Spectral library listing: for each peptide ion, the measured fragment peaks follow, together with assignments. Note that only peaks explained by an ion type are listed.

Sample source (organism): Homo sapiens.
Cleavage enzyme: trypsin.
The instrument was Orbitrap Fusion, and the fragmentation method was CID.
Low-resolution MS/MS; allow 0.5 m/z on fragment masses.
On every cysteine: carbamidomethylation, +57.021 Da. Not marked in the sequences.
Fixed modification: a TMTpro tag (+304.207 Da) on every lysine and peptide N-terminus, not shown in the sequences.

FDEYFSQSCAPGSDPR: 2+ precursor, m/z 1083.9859
- 452.25:0.03 b1
- 567.33:0.10 b2
- 568.28:0.03 b2+i
- 628.32:0.07 y6
- 629.33:0.03 y6+i
- 699.45:0.04 y7
- 946.40:0.03 y9
- 1006.50:0.09 b5
- 1057.58:0.03 y10-NH3
- 1161.56:0.04 y11
- 1162.49:0.02 y11+i
- 1203.67:0.03 b7-H2O
- 1221.64:0.05 b7
- 1222.63:0.03 b7+i
- 1468.79:0.05 b9
- 1469.74:0.03 b9+i
- 1539.70:0.16 b10
- 1540.74:0.19 b10+i
- 1600.67:0.06 y14
- 1601.66:0.08 y14+i
- 1715.77:0.03 y15
- 1716.85:0.03 y15+i
- 1877.88:0.02 b14-H2O
- 1878.94:0.03 b14-NH3
- 1879.84:0.02 b14-NH3+i
- 1895.81:0.83 b14
- 1896.81:1.00 b14+i
Match confidence: secure, 99%

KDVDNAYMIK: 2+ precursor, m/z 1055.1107
- 451.34:0.68 y1
- 564.41:0.32 y2
- 695.46:0.34 y3
- 707.98:0.16 b7²⁺
- 737.56:0.29 b1
- 773.49:0.29 b8²⁺
- 830.14:0.22 b9²⁺
- 852.57:0.69 b2
- 853.50:0.14 b2+i
- 858.58:0.27 y4
- 859.58:0.09 y4+i
- 929.54:0.16 y5
- 951.61:0.20 b3
- 1026.58:0.10 y6-NH3
- 1043.65:0.79 y6
- 1044.65:0.19 y6+i
- 1046.05:0.34 p-H2O²⁺
- 1066.68:1.00 b4
- 1067.66:0.14 b4+i
- 1158.71:0.18 y7
- 1159.67:0.07 y7+i
- 1180.72:0.21 b5
- 1181.67:0.06 b5+i
- 1251.73:0.29 b6
- 1252.75:0.07 b6+i
- 1257.73:0.54 y8
- 1258.77:0.21 y8+i
- 1372.74:0.26 y9
- 1373.81:0.08 y9+i
- 1386.81:0.09 a7
- 1414.83:0.43 b7
- 1415.88:0.18 b7+i
- 1545.84:0.63 b8
- 1546.84:0.17 b8+i
- 1658.98:0.92 b9
- 1659.94:0.34 b9+i
Match confidence: secure, 99%

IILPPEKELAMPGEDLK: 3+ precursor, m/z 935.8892
- 390.28:0.06 a1
- 418.30:0.18 b1
- 451.31:0.14 y1
- 531.37:0.18 b2
- 564.47:0.10 y2
- 644.48:0.37 b3
- 645.61:0.07 b3+i
- 679.42:0.06 y3
- 765.10:0.10 b8²⁺
- 821.60:0.25 b9²⁺
- 857.18:0.63 b10²⁺
- 920.14:0.14 y11²⁺
- 922.63:0.71 b11²⁺
- 962.53:0.64 y6
- 963.59:0.15 y6+i
- 984.61:0.11 y12²⁺
- 1032.91:0.11 y13²⁺
- 1064.35:0.07 b14²⁺
- 1075.56:0.05 y7-H2O
- 1081.74:1.00 y14²⁺
- 1093.63:0.16 y7
- 1094.64:0.06 y7+i
- 1121.57:0.14 b15²⁺
- 1138.25:0.13 y15²⁺
- 1164.62:0.12 y8
- 1178.29:0.07 b16²⁺
- 1194.54:0.16 y16²⁺
- 1277.66:0.08 y9
Match confidence: secure, 99%